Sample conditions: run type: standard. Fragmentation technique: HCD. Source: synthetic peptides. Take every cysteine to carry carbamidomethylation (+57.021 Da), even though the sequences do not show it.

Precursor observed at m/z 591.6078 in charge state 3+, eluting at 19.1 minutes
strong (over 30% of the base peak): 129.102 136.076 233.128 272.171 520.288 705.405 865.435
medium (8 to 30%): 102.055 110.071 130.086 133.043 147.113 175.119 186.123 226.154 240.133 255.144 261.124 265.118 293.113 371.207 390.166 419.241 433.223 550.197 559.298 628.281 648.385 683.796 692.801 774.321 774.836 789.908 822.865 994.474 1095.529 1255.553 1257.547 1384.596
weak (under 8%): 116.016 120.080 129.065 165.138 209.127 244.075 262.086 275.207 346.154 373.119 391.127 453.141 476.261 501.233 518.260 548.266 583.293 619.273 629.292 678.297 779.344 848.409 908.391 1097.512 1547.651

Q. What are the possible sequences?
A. KPYECTECGKTFPR
How sure: 99%

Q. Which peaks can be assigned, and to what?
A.
y_1 +R 175.119
y_2 +P 272.171
y_3 +F 419.241
y_4 +T 520.288
y_5 +K 648.385
y_6 +G 705.405
y_7 +C 865.435
y_7(2+) 433.223
y_8 +E 994.474
y_9 +T 1095.529
y_9(2+) 548.266
y_10 +C 1255.553
y_10(2+) 628.281
y_11 +E 1384.596
y_11(2+) 692.801
y_12 +Y 1547.651
y_13(2+) +P 822.865
b_2 +KP 226.154
b_4 +YE 518.260
b_5 +C 678.297
b_6 +T 779.344
b_6(2+) 390.166
b_7 +E 908.391
y_2-NH3 255.144
y_7-NH3 848.409
y_10-H2O(2+) 619.273
y_11-H2O(2+) 683.796
b_2-NH3 209.127
b_3-H2O 371.207
b_4-NH3 501.233
int GK 186.123
int PY-CO 233.128
int CT-H2O 244.075
int PY 261.124
int CT 262.086
int YE-CO 265.118
int YE 293.113
int CGK 346.154
int ECT-H2O 373.119
int ECT 391.127
int YEC 453.141
int PYEC 550.197
immonium E 102.055
immonium F 120.080
immonium C(cam) 133.043
immonium Y 136.076

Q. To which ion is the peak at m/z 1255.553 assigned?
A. Ion: y_10. m/z: 1255.553. Corresponds to the last 10 residues (CTECGKTFPR), charge 1+.

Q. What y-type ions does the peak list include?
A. y1, y2, y3, y4, y5, y6, y7, y8, y9, y10, y11, y12 and y13.

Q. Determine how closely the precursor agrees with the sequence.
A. Compared with the calculated m/z (591.6080), the error amounts to -0.3 ppm.